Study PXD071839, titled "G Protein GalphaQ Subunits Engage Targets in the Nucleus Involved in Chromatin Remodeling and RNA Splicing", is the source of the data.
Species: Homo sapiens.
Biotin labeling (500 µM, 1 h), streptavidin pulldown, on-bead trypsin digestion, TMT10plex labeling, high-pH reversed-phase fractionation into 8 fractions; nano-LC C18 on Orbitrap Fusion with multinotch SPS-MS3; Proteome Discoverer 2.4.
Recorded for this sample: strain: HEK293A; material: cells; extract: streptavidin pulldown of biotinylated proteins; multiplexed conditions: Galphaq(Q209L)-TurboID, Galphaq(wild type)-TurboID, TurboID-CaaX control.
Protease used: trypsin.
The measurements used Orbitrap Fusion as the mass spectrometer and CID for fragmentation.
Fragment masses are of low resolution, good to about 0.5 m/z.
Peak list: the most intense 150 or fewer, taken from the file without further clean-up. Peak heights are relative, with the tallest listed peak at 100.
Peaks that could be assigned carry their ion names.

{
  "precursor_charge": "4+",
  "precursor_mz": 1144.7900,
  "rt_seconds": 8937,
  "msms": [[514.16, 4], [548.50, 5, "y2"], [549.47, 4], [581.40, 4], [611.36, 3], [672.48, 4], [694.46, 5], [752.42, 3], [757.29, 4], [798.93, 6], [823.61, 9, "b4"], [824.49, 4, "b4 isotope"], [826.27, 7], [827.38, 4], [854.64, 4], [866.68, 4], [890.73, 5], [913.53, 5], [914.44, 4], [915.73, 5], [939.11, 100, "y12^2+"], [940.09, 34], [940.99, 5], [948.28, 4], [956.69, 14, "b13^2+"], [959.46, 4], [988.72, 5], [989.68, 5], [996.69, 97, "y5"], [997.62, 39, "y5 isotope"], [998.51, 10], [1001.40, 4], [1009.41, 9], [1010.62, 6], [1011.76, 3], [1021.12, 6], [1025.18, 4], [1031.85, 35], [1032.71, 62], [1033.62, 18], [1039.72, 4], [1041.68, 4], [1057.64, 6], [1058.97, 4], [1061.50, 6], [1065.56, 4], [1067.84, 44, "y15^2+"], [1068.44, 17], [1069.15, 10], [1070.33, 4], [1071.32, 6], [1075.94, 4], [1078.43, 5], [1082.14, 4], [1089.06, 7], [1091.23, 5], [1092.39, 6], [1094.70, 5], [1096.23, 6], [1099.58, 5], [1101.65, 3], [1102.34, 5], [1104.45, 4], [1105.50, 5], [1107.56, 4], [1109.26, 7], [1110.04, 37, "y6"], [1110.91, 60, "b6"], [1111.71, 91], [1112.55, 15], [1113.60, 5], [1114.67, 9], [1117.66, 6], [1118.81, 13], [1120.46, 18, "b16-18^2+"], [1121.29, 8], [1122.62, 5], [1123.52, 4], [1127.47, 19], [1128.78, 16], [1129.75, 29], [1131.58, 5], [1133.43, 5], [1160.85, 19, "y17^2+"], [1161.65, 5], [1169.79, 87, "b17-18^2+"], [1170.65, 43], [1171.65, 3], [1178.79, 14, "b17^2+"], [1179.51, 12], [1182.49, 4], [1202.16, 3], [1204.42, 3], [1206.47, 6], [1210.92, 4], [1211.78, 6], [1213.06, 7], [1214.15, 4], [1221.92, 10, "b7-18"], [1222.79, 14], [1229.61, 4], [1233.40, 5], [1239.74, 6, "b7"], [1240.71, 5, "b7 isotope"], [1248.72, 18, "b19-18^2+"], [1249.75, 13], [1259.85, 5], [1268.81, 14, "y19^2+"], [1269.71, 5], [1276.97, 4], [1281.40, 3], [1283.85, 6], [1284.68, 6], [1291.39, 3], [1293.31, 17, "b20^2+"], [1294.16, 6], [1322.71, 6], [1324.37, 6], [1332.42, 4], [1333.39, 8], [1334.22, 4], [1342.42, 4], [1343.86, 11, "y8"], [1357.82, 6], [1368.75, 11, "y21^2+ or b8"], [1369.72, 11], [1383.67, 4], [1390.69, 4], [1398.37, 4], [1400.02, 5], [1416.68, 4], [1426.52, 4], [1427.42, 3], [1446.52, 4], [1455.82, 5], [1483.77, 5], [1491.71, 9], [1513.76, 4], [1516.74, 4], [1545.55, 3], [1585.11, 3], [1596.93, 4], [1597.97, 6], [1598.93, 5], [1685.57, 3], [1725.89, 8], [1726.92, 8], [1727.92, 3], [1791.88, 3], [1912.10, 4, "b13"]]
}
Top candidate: (tmtpro)-YLLEWTEEDLEDAEDTVSAADPEFC(cam)HPLC(cam)QC(cam)PK(tmtpro)
How sure: near certain
Lower-ranked matches: n/a
Chemical formula: C187[13C]14H301N43[15N]4O68S3
Precursor error: +5.6 ppm
Neutral mass: 4575.131 Da
Residues whose order the peaks leave open: Y1-E4, W5-T6, E8-A13, D15-T16, P22-C25, H26-P27, C29-C31, P32-K33